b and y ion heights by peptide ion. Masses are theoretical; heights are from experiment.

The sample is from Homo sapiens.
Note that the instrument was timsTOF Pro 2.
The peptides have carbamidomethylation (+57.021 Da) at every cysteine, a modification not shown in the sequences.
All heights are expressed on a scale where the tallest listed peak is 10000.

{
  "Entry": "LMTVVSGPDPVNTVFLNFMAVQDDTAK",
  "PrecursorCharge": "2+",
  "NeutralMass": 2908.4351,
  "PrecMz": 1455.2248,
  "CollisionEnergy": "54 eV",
  "peakList": [[434.2245, 7734, "y4"], [445.2479, 4268, "b4"], [549.2515, 7334, "y5"], [677.3101, 6133, "y6"], [688.3698, 3201, "b7"], [776.3785, 7065, "y7"], [847.4156, 1600, "y8"], [900.4495, 9731, "b9"], [978.4561, 8535, "y9"], [1096.5707, 10000, "b11"], [1239.5674, 1333, "y11"], [1352.6515, 8667, "y12"], [1410.7297, 5601, "b14"], [1499.7198, 2800, "y13"]]
}

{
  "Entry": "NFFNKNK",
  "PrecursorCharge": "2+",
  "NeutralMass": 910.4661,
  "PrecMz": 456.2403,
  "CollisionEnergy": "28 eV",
  "peakList": [[261.1557, 572, "y2"], [262.1186, 274, "b2"], [409.1870, 1642, "b3"], [503.2936, 5796, "y4"], [650.3621, 10000, "y5"], [651.3250, 597, "b5"], [797.4304, 1517, "y6"]]
}

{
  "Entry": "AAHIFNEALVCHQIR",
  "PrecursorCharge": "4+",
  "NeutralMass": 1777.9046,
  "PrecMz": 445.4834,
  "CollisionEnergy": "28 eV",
  "peakList": [[277.1639, 6289, "y4^2+"], [280.1404, 5093, "b3"], [288.2030, 2075, "y2"], [357.1792, 5220, "y5^2+"], [393.2245, 2578, "b4"], [406.7134, 3271, "y6^2+"], [416.2616, 5659, "y3"], [463.2555, 4465, "y7^2+"], [498.7740, 7295, "y8^2+"], [540.2929, 5156, "b5"], [553.3205, 10000, "y4"], [563.2953, 692, "y9^2+"], [654.3358, 755, "b6"], [713.3511, 5596, "y5"], [783.3784, 3081, "b7"], [812.4196, 1572, "y6"], [925.5037, 2390, "y7"]]
}

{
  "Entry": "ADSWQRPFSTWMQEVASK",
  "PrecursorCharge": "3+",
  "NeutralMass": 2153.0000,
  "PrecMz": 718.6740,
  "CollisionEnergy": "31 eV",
  "peakList": [[274.1034, 3635, "b3"], [305.1819, 1000, "y3"], [372.6748, 6816, "b6^2+"], [396.6996, 4092, "y7^2+"], [404.2504, 3364, "y4"], [460.1827, 4819, "b4"], [489.7393, 2910, "y8^2+"], [494.7354, 4092, "b8^2+"], [533.2930, 3818, "y5"], [538.2514, 3545, "b9^2+"], [583.7792, 7183, "y10^2+"], [588.2413, 5273, "b5"], [588.7753, 8726, "b10^2+"], [661.3515, 10000, "y6"], [681.8149, 2455, "b11^2+"], [705.8397, 3091, "y12^2+"], [744.3423, 4910, "b6"], [747.3351, 2273, "b12^2+"], [783.8903, 3818, "y13^2+"], [792.3920, 6182, "y7"], [841.3951, 3091, "b7"], [847.9196, 3728, "y14^2+"], [940.9592, 4272, "y15^2+"], [978.4713, 4363, "y8"], [984.4753, 3728, "y16^2+"], [988.4636, 4272, "b8"], [1041.9888, 1364, "y17^2+"], [1075.4956, 4182, "b9"], [1079.5190, 7456, "y9"], [1166.5510, 2000, "y10"], [1176.5432, 4727, "b10"], [1362.6226, 1909, "b11"], [1621.7217, 1909, "b13"]]
}

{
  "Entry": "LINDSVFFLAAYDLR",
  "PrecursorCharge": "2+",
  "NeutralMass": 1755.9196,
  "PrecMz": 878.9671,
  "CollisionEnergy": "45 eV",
  "peakList": [[227.1754, 5039, "b2"], [288.2030, 5205, "y2"], [341.2183, 4712, "b3"], [403.2299, 3718, "y3"], [456.2453, 8101, "b4"], [543.2773, 3718, "b5"], [566.2933, 2067, "y4"], [637.3304, 1818, "y5"], [642.3457, 4875, "b6"], [708.3675, 5703, "y6"], [789.4141, 1488, "b7"], [821.4516, 6362, "y7"], [936.4825, 1157, "b8"], [968.5200, 5039, "y8"], [1115.5884, 10000, "y9"], [1214.6569, 3884, "y10"], [1301.6888, 1901, "y11"], [1416.7158, 909, "y12"], [1530.7587, 2893, "y13"]]
}

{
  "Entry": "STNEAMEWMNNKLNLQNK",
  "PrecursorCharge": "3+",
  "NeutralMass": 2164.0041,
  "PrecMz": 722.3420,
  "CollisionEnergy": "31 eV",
  "peakList": [[261.1557, 1149, "y2"], [303.1299, 1609, "b3"], [389.2143, 2644, "y3"], [429.2638, 4941, "y7^2+"], [432.1725, 6094, "b4"], [502.2984, 5288, "y4"], [503.2096, 4138, "b5"], [543.3067, 5288, "y9^2+"], [608.8270, 6782, "y10^2+"], [616.3413, 2644, "y5"], [634.2501, 5400, "b6"], [701.8666, 4368, "y11^2+"], [729.4254, 3562, "y6"], [763.2927, 8853, "b7"], [766.3879, 7700, "y12^2+"], [831.9081, 2413, "y13^2+"], [867.4267, 6206, "y14^2+"], [931.9480, 5630, "y15^2+"], [971.5632, 3909, "y8"], [988.9695, 10000, "y16^2+"], [1039.4933, 4941, "y17^2+"], [1080.4125, 1149, "b9"], [1085.6062, 3794, "y9"], [1216.6466, 2413, "y10"], [1402.7260, 2529, "y11"]]
}

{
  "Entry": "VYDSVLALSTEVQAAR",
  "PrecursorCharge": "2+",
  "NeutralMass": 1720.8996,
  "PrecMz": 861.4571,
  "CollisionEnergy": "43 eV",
  "peakList": [[263.1390, 4141, "b2"], [317.1932, 2627, "y3"], [378.1660, 9194, "b3"], [445.2518, 5049, "y4"], [465.1980, 10000, "b4"], [544.3202, 1414, "y5"], [564.2664, 6968, "b5"], [673.3628, 3535, "y6"], [677.3505, 3030, "b6"], [748.3876, 6567, "b7"], [774.4105, 1010, "y7"], [861.4424, 9897, "y8"], [861.4716, 2727, "b8"], [974.5266, 9395, "y9"], [1045.5636, 9897, "y10"], [1158.6477, 7173, "y11"], [1257.7162, 2627, "y12"], [1459.7751, 4849, "y14"]]
}

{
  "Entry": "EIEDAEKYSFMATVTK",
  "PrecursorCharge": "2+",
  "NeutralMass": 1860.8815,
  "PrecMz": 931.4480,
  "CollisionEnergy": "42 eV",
  "peakList": [[448.2766, 7432, "y4"], [884.4546, 10000, "y8"], [978.4415, 3108, "b8"], [1047.5179, 6621, "y9"], [1304.6555, 1351, "y11"], [1490.7196, 1487, "y13"], [1619.7622, 6079, "y14"]]
}

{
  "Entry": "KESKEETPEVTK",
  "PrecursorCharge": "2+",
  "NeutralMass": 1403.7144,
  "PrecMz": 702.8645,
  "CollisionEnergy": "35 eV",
  "peakList": [[248.1605, 10000, "y2"], [345.1768, 1351, "b3"], [573.3243, 1487, "y5"], [602.3144, 3242, "b5"], [674.3719, 5269, "y6"], [929.4575, 1351, "b8"], [932.4571, 2703, "y8"], [1060.5521, 1757, "y9"], [1147.5841, 4729, "y10"], [1157.5685, 9863, "b10"], [1276.6267, 3379, "y11"]]
}

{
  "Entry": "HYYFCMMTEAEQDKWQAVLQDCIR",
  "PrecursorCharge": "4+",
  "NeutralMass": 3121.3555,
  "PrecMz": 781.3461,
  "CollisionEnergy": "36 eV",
  "peakList": [[386.1496, 2427, "b5^2+"], [464.1928, 1068, "b3"], [563.2606, 5049, "y4"], [567.7139, 5244, "b8^2+"], [611.2612, 2136, "b4"], [691.3192, 2136, "y5"], [771.2919, 3496, "b5"], [804.4033, 2717, "y6"], [902.3324, 3108, "b6"], [930.4571, 10000, "y15^2+"], [974.5088, 3496, "y8"], [1010.9050, 3203, "b15^2+"], [1045.5022, 4563, "y17^2+"], [1134.4205, 2233, "b8"]]
}

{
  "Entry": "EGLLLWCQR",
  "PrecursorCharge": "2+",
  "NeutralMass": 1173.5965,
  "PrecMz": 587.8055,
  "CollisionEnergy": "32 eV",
  "peakList": [[187.0713, 915, "b2"], [300.1554, 1130, "b3"], [303.1775, 1788, "y2"], [413.2395, 699, "b4"], [463.2082, 2487, "y3"], [526.3235, 113, "b5"], [649.2875, 10000, "y4"], [712.4028, 103, "b6"], [762.3716, 6660, "y5"], [875.4556, 3154, "y6"], [988.5397, 113, "y7"], [1045.5612, 113, "y8"]]
}